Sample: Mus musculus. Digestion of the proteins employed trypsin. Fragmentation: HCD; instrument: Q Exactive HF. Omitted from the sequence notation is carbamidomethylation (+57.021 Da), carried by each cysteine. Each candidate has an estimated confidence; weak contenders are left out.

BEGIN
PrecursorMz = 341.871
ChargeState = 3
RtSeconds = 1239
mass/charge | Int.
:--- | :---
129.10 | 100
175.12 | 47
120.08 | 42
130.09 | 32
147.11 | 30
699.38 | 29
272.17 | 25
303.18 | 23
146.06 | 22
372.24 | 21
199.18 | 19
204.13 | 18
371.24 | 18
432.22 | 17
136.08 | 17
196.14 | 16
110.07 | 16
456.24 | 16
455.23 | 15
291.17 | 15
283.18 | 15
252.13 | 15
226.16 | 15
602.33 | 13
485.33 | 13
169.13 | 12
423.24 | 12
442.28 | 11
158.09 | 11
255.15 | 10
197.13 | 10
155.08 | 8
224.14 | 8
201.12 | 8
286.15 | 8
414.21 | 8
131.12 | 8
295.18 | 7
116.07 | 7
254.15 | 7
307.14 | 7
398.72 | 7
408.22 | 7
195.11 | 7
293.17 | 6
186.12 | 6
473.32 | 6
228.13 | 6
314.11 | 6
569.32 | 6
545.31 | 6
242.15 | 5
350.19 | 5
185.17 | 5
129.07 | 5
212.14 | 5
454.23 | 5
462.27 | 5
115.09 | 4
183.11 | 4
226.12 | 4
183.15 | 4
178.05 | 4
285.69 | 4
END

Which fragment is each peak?
175.12: y1 +R
303.18: y2 +Q
432.22: y3 +E
545.31: y4 +L
602.33: y5 +G
699.38: y6 +P
350.19: y6 2+
398.72: y7 2+ +P
158.09: y1-NH3
286.15: y2-NH3
414.21: y3-H2O
462.27: b5-NH3
252.13: internal-PPG

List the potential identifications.
VKPPGLEQR
Posterior probability: 0.99

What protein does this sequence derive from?
Nuclear protein MDM1 (Mdm1, Q9D067), residues 543 to 551.

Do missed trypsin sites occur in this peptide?
Missed sites: 0.

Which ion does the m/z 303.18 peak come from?
For m/z 303.18, the assignment is y2: the last 2 residues (QR), charge 1+.

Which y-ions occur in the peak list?
y1, y2, y3, y4, y5, y6 and y7.